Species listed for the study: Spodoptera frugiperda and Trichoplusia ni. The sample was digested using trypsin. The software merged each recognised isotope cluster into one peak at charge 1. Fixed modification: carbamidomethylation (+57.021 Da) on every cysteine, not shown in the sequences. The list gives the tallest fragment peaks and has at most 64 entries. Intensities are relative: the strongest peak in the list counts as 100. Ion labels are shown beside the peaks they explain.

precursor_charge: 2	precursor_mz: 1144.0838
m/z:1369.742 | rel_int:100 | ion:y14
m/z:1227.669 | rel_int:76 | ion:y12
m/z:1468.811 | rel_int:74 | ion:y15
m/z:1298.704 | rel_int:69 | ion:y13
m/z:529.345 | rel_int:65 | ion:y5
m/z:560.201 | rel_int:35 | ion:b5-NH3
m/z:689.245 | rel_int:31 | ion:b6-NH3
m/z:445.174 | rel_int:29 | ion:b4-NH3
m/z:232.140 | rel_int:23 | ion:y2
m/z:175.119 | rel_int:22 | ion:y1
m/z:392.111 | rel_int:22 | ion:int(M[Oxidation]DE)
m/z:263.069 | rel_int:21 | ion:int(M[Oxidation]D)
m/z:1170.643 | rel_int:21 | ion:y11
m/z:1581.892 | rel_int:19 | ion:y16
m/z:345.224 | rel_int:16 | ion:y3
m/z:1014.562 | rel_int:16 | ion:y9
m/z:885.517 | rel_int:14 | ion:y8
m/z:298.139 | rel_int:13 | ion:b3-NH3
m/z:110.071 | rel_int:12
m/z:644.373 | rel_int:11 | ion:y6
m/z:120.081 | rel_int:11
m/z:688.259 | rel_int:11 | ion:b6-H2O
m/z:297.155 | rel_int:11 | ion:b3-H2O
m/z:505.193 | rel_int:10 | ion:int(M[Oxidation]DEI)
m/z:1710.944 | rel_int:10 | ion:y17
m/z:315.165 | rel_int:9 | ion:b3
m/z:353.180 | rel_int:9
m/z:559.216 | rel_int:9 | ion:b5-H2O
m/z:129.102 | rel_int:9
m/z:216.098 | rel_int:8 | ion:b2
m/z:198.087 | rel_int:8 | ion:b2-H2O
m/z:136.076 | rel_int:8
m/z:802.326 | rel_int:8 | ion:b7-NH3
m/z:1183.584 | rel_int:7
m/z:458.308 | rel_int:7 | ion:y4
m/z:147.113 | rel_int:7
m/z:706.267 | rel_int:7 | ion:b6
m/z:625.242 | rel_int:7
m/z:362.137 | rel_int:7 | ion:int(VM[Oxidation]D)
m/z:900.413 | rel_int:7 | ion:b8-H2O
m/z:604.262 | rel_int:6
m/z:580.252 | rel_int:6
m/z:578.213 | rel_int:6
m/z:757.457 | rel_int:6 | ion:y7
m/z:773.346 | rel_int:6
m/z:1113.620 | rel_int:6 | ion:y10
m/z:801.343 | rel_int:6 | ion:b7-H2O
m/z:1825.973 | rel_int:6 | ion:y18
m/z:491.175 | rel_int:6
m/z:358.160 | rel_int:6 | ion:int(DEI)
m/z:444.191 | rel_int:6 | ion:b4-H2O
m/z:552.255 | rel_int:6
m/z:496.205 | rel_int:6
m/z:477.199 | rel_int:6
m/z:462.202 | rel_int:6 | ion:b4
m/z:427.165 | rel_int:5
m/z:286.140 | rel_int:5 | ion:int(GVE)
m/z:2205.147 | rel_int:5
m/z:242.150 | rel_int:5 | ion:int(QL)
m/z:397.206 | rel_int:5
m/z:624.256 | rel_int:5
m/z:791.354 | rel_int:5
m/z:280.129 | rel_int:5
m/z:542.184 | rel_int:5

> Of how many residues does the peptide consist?
22 residues in total.

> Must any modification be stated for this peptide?
Affirmative: oxidation on M4.

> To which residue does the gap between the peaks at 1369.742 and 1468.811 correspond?
Here the gap is 99.069, a match for valine (V) with its residue mass of 99.068.

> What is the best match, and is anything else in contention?
1. QSVM[Oxidation]DEIVAAGGVEQLDALLGR [0.99]

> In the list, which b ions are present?
b2, b3, b4 and b6.